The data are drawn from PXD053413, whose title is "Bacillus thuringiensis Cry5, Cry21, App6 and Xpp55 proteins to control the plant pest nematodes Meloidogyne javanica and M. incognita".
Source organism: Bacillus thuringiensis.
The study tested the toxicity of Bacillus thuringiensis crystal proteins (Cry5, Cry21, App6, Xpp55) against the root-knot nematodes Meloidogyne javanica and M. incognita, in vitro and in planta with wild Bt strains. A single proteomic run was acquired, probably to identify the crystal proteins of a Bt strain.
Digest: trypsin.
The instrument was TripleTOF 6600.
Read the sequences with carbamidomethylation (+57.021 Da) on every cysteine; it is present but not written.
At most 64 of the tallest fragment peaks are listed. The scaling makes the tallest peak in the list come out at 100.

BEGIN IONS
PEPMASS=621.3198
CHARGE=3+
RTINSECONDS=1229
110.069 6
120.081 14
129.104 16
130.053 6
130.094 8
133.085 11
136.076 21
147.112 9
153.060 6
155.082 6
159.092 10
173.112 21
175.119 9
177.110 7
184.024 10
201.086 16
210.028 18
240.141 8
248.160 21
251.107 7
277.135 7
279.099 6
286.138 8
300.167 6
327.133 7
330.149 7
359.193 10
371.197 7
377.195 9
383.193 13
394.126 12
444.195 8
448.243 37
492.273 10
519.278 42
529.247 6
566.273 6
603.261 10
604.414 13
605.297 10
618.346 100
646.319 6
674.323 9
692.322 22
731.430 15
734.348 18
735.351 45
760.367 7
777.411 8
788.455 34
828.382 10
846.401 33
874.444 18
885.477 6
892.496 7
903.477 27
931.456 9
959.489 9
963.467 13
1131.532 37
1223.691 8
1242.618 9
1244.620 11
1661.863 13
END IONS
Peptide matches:
#1 AEEKFSPGLDGIVAAETK	99%
Modifications: none
Formula: C82H132N20O29
Explained intensity: 56%
Precursor neutral mass: 1860.938 Da
Order not shown by the fragments: A1-E2, E3-F5, P7-G8, A15-E16
Peaks accounted for: 120.081 [Imm-F], 147.112 [y1], 155.082 [internal PG], 201.086 [b2], 248.160 [y2], 286.138 [internal GLD], 359.193 [y3-H2O], 383.193 [internal PGLD], 448.243 [y4], 519.278 [y5], 529.247 [b10-NH3++], 566.273 [b11++], 605.297 [b5], 618.346 [y6], 674.323 [b6-H2O], 692.322 [b6], 731.430 [y7], 788.455 [y8], 828.382 [b8-H2O], 846.401 [b8], 885.477 [y9-H2O], 903.477 [y9], 959.489 [b9], 1131.532 [b11], 1244.620 [b12], 1661.863 [y16]